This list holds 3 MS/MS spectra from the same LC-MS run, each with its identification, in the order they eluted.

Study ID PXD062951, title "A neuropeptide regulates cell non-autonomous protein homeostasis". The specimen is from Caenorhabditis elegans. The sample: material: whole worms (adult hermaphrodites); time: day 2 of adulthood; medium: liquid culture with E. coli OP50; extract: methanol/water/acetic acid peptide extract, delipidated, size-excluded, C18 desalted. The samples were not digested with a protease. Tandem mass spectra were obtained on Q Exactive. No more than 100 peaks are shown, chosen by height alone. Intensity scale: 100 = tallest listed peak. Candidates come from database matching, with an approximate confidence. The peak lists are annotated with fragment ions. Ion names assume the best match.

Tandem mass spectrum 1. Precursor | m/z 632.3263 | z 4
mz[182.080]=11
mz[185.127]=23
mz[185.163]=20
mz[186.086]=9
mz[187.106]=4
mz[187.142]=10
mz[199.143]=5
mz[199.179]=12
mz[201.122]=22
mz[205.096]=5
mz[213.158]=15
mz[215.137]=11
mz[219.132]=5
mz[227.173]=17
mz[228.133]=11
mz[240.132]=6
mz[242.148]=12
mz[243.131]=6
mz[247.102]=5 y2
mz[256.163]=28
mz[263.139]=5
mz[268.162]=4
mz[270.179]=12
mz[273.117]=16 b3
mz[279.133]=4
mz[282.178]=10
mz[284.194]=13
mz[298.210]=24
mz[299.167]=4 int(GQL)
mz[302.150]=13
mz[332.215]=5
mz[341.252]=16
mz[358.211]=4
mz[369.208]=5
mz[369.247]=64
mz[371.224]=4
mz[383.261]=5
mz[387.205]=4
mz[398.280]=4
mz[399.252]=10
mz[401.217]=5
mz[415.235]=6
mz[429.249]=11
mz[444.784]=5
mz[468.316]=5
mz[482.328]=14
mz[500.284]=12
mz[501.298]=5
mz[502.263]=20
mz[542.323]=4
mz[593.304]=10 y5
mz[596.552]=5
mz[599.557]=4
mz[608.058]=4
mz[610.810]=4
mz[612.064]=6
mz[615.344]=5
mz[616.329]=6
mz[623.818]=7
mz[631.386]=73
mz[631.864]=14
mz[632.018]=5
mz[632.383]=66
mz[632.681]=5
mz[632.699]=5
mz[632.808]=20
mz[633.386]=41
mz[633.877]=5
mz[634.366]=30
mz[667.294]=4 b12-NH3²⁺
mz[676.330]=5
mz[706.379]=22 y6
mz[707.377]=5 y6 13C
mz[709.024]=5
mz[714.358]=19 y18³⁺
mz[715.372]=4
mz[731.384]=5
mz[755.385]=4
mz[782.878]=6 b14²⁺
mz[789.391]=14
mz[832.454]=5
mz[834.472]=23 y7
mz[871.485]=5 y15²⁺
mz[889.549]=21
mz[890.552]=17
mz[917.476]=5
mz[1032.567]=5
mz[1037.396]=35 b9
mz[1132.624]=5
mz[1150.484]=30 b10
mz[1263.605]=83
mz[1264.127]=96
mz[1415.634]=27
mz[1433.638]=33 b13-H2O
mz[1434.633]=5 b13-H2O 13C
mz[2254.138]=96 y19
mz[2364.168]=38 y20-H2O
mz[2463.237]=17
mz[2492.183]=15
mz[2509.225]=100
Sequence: SGQLDHM[Oxidation]HDLLSTLQKLKFANN 85%
PTMs: oxidation on M7
Formula: C109H176N32O35S
Matched intensity: 22%
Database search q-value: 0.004
Source protein: FMRFamide-like neuropeptides 11 (flp-11, Q21156)
Precursor neutral mass: 2525.276 Da

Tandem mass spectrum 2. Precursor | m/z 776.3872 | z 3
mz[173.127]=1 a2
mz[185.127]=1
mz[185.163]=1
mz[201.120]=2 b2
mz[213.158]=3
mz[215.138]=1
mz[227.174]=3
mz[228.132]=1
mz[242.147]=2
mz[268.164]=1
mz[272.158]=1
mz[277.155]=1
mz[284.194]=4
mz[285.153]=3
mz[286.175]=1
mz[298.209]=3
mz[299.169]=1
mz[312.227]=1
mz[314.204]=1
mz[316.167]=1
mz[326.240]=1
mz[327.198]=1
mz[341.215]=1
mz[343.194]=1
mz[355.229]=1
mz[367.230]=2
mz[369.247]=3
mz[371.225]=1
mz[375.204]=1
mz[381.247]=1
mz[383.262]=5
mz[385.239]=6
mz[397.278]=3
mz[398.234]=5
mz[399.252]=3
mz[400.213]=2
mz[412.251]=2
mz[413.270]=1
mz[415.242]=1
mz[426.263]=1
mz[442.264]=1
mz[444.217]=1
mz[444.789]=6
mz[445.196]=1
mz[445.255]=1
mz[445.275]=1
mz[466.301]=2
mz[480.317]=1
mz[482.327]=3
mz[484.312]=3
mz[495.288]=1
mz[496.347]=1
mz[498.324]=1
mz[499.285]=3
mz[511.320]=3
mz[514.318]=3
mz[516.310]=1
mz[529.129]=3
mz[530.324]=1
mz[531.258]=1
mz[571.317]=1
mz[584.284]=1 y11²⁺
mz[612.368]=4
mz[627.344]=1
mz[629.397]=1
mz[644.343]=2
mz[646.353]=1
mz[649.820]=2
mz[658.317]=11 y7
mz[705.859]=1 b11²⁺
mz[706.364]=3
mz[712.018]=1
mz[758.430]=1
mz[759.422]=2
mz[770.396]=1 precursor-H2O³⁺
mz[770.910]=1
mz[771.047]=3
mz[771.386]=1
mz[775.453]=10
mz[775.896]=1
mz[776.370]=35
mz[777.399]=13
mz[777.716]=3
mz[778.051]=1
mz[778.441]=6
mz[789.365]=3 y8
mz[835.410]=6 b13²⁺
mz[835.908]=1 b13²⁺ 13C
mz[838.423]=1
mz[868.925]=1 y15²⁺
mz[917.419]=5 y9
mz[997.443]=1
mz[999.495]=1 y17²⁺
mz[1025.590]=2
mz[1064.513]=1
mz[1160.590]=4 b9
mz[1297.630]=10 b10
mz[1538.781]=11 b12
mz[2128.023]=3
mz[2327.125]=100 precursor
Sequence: SLENFWRNIHLQMPSGRGGQ 90%
PTMs: none
Formula: C101H155N33O29S
Matched intensity: 43%
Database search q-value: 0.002
Source protein: Neuropeptide-Like Protein (nlp-50, Q20295)
Precursor neutral mass: 2326.140 Da

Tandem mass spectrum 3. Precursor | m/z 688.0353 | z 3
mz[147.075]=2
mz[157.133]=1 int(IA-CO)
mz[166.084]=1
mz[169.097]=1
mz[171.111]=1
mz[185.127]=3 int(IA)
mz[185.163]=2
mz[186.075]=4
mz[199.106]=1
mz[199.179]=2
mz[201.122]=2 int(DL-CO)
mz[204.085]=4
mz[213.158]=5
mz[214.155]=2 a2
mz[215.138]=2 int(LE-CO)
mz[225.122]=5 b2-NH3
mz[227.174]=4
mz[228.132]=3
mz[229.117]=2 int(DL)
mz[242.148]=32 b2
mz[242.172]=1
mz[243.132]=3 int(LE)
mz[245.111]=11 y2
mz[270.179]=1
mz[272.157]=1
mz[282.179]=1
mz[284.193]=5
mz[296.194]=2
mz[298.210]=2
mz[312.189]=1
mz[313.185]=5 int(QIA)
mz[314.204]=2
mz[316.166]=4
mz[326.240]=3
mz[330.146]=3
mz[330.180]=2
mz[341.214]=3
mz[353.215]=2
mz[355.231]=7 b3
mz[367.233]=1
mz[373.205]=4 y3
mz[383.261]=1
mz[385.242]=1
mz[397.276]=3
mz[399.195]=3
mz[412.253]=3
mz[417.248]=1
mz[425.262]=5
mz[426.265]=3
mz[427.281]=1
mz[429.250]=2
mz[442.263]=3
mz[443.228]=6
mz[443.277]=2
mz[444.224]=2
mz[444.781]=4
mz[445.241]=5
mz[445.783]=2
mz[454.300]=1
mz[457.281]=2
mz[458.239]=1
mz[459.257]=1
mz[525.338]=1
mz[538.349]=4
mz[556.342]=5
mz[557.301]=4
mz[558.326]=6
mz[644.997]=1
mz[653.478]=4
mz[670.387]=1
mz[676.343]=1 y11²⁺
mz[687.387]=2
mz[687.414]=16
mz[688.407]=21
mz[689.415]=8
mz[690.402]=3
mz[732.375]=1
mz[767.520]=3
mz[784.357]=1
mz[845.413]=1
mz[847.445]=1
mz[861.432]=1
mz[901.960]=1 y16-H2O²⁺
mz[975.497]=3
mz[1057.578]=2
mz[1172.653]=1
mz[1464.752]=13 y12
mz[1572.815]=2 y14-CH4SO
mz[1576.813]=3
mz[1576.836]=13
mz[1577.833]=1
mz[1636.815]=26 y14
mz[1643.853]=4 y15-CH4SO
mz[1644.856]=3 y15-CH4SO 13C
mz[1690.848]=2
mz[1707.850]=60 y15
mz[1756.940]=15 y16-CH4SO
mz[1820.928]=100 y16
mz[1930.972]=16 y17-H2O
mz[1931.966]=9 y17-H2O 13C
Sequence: IQIAGDLEDLAM[Oxidation]KFKKPE 90%
PTMs: oxidation on M12
Formula: C92H152N22O29S
Matched intensity: 59%
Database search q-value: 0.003
Source protein: Putative phospholipase B-like 1 (Y37D8A.2, Q9XWV2)
Precursor neutral mass: 2061.084 Da